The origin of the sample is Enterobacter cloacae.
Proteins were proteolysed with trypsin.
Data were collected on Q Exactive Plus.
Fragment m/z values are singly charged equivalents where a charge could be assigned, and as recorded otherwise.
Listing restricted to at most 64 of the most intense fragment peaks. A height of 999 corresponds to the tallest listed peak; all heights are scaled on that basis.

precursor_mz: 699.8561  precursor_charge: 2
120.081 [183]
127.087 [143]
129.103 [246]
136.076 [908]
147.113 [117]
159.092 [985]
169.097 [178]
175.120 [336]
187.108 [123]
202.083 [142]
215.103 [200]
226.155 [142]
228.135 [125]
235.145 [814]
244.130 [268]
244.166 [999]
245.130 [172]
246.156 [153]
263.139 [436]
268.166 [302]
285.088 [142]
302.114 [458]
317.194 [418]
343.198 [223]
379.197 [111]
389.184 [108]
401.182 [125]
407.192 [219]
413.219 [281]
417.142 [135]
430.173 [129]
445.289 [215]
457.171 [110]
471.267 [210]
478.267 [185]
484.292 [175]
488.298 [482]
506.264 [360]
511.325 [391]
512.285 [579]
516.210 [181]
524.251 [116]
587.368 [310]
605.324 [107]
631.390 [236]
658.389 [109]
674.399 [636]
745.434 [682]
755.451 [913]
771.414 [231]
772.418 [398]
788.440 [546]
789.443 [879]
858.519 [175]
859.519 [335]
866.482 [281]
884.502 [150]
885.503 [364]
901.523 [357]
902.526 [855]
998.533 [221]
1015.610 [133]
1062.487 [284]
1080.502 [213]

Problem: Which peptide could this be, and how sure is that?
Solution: {"VDWDQPFPAVPK": "firm, 99%"}

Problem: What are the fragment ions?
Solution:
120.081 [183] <immonium F>
127.087 [143] <none>
129.103 [246] <y1-H2O>
136.076 [908] <none>
147.113 [117] <y1>
159.092 [985] <immonium W>
169.097 [178] <none>
175.120 [336] <none>
187.108 [123] <a2>
202.083 [142] <none>
215.103 [200] <b2>
226.155 [142] <y2-H2O>
228.135 [125] <none>
235.145 [814] <none>
244.130 [268] <none>
244.166 [999] <y2>
245.130 [172] <none>
246.156 [153] <none>
263.139 [436] <none>
268.166 [302] <int. PAV>
285.088 [142] <none>
302.114 [458] <none>
317.194 [418] <none>
343.198 [223] <none>
379.197 [111] <none>
389.184 [108] <none>
401.182 [125] <b3>
407.192 [219] <none>
413.219 [281] <int. PFPA>
417.142 [135] <int. DWD>
430.173 [129] <int. WDQ>
445.289 [215] <none>
457.171 [110] <none>
471.267 [210] <none>
478.267 [185] <none>
484.292 [175] <none>
488.298 [482] <none>
506.264 [360] <none>
511.325 [391] <y5>
512.285 [579] <int. PFPAV>
516.210 [181] <b4>
524.251 [116] <none>
587.368 [310] <none>
605.324 [107] <none>
631.390 [236] <none>
658.389 [109] <y6>
674.399 [636] <none>
745.434 [682] <none>
755.451 [913] <y7>
771.414 [231] <none>
772.418 [398] <none>
788.440 [546] <none>
789.443 [879] <none>
858.519 [175] <none>
859.519 [335] <none>
866.482 [281] <y8-NH3>
884.502 [150] <none>
885.503 [364] <none>
901.523 [357] <none>
902.526 [855] <none>
998.533 [221] <y9>
1015.610 [133] <none>
1062.487 [284] <none>
1080.502 [213] <none>

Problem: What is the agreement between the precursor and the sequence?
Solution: The theoretical value, m/z 699.8563, yields a relative error of -0.2 ppm.